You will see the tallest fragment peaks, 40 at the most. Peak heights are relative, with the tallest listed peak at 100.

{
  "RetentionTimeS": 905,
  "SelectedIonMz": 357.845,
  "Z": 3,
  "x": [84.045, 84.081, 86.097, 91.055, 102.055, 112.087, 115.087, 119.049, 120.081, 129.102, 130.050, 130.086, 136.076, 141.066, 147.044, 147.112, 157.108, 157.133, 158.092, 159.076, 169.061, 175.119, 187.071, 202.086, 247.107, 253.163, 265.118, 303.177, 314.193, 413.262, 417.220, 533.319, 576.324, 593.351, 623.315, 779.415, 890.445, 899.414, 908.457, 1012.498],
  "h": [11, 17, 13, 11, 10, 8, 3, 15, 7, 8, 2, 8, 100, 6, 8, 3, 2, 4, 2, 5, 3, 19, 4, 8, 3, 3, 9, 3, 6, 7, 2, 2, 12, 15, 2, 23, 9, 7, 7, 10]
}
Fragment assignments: 175.119 (y1), 593.351 (y4), 779.415 (y6), 908.457 (y7), 157.108 (y1-H2O), 158.092 (y1-NH3), 314.193 (y2-NH3), 413.262 (y3-NH3), 576.324 (y4-NH3), 890.445 (y7-H2O), 265.118 (a2), 159.076 (EG-CO internal), 169.061 (EG-H2O internal), 187.071 (EG internal), 84.045 (E-H2O immonium), 102.055 (E immonium), 112.087 (R-NH3 immonium), 136.076 (Y immonium)
Match: YEGEYVRR 99%
Modified residues: none; Molecular formula: C47H70N14O15; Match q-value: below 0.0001; Protein: Large ribosomal subunit protein uL6 (rplF, A0A0B6ALR2); Taxon: Priestia megaterium

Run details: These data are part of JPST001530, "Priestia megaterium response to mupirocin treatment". This one is from Priestia megaterium NBRC 15308 = ATCC 14581. Sample details: strain: NBRC 15308 (ATCC 14581). Proteins were proteolysed with trypsin. Data were collected on Q Exactive.